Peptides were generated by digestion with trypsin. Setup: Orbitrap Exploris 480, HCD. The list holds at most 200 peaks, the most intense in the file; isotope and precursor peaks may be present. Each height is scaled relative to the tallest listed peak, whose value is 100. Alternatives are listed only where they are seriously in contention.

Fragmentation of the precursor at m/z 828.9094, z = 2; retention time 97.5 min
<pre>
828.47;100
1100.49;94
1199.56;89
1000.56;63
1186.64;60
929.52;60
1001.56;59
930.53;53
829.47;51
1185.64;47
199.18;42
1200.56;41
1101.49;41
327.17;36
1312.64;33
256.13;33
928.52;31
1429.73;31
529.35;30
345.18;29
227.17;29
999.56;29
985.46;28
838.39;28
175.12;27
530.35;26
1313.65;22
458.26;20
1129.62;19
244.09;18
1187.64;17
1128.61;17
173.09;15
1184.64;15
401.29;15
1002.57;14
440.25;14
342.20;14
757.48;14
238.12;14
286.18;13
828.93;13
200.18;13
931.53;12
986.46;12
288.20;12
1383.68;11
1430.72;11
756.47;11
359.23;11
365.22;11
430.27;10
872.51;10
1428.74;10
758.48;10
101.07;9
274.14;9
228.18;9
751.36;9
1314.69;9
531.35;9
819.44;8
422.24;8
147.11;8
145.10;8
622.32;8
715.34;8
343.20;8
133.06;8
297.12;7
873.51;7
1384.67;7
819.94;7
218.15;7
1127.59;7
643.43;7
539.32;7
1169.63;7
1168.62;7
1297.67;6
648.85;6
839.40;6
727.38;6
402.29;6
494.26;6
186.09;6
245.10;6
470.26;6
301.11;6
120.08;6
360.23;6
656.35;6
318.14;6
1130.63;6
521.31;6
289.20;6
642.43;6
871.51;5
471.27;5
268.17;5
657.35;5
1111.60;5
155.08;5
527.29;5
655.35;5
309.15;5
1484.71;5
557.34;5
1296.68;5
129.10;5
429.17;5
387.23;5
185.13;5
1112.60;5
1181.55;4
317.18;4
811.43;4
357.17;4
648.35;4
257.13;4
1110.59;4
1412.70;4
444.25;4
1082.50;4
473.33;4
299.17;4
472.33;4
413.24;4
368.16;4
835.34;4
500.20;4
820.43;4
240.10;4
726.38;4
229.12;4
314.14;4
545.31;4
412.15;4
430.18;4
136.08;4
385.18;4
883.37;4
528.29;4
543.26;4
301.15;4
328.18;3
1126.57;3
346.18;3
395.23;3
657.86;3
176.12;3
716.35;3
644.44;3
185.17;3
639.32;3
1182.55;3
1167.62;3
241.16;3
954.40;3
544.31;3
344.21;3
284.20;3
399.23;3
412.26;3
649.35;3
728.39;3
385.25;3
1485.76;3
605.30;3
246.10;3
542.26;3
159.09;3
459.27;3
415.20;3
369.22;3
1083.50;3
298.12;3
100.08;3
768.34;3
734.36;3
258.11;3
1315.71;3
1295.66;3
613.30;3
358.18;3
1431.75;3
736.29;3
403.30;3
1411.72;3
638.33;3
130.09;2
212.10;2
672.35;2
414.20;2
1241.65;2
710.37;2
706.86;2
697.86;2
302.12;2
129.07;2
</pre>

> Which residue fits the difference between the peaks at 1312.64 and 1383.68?
Measured gap 71.04 versus residue mass 71.04: a match to alanine (A).

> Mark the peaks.
101.07 Q immonium, 120.08 F immonium, 129.10 y1-H2O, 130.09 y1-NH3, 145.10 a2, 147.11 y1, 155.08 b2-H2O, 173.09 b2, 218.15 y2, 256.13 b3-H2O, 268.17 internal TAL-H2O, 274.14 b3, 284.20 internal ALV, 286.18 internal TAL, 317.18 a4, 327.17 b4-H2O, 345.18 b4, 346.18 b4 13C, 365.22 y3, 385.25 internal TALV, 399.23 internal ALVD, 430.27 a5, 440.25 b5-H2O, 458.26 b5, 459.27 b5 13C, 494.26 y4, 539.32 b6-H2O, 557.34 b6, 605.30 y5-NH3, 622.32 y5, 672.35 b7, 734.36 y13-NH3^2+, 751.36 y6, 838.39 y7, 839.40 y7 13C, 985.46 y8, 986.46 y8 13C, 1100.49 y9, 1101.49 y9 13C, 1181.55 y10-H2O, 1182.55 y10-H2O 13C, 1199.56 y10, 1200.56 y10 13C, 1312.64 y11, 1313.65 y11 13C, 1383.68 y12, 1384.67 y12 13C, 1484.71 y13

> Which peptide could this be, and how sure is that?
ATTALVDFSEQEFAK
Probability correct: 0.99
Further peaks fit a co-eluting peptide: LLDQGQAGDNIGALIR, charge 2, m/z 827.45; its peaks: 175.12 y1, 227.17 b2, 288.20 y2, 342.20 b3, 401.29 y3, 470.26 b4, 527.29 b5, 529.35 y5, 642.43 y6, 726.38 b7, 756.47 y7, 928.52 y9, 999.56 y10, 1184.64 y12